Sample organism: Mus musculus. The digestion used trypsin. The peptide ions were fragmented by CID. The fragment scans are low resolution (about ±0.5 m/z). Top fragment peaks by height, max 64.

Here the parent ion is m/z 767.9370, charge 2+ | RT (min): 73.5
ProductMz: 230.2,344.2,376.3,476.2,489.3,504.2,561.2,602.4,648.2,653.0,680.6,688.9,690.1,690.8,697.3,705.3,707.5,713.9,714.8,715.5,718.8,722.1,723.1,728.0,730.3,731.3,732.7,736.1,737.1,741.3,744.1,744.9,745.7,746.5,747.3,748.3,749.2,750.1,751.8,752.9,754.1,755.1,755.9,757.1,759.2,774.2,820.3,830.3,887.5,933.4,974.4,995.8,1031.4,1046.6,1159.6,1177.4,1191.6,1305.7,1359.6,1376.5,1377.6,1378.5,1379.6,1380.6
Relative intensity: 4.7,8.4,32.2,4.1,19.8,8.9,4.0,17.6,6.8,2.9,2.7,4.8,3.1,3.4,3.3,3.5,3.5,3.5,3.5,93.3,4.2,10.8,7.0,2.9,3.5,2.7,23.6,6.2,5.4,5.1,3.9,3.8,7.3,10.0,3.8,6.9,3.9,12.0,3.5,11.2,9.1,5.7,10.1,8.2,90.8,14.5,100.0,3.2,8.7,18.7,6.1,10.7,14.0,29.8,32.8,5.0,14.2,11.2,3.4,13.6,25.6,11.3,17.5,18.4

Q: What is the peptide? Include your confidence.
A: [+229.1629]-NC[+57.0215]GSGDILLK[+229.1629]
Match confidence: very high
Close rivals: -

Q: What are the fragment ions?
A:
344.2  b(1)+
376.3  y(1)+
476.2  a(2)+
489.3  y(2)+
504.2  b(2)+
561.2  b(3)+
602.4  y(3)+
648.2  b(4)+
705.3  b(5)+
715.5  y(4)+
759.2  precursor-H2O++
820.3  b(6)+
887.5  y(6)+
933.4  b(7)+
974.4  y(7)+
1046.6  b(8)+
1159.6  b(9)+
1191.6  y(9)+

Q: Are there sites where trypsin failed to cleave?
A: No missed cleavages.